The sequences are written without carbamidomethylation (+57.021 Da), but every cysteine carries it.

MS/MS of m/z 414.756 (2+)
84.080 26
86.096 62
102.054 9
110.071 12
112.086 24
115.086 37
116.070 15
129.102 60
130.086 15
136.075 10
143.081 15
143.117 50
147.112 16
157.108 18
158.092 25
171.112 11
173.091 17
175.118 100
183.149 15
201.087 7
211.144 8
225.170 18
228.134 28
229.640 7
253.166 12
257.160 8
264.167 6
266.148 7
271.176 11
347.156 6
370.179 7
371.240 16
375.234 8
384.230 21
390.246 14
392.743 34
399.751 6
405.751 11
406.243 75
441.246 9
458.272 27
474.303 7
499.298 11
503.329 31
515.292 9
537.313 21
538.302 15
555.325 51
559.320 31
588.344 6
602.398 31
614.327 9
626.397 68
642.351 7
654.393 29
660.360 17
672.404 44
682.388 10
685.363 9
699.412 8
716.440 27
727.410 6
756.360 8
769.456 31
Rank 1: RLTPSVR, probability 98%
PTMs: none
Chemical formula: C35H65N13O10
Monoisotopic mass: 827.4977 Da
Cleavages seen: 5 of 6
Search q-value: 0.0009
Observed mass: 827.497 Da
Order taken from the database: P4-S5
Matched peaks:
y1+	175.118
parent-NH3++	406.243
a6+	626.397
Imm-L/I	86.096
b5+	555.325
y6+	672.404
y5+	559.320
b6+	654.393
y4+	458.272
y1-NH3+	158.092
Imm-R-NH3	112.086
b5-H2O+	537.313
y1-H2O+	157.108
b3+	371.240
b5-NH3+	538.302
b2-NH3+	253.166
parent-H2O++	405.751
y4-NH3+	441.246
y2-NH3+	257.160
y4++	229.640

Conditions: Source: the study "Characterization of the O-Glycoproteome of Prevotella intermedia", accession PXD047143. Sample organism: Prevotella intermedia ATCC 25611 = DSM 20706. Conditions of this sample: strain: ATCC 25611. The peptides result from digestion with trypsin. Data were collected on Orbitrap Fusion Lumos.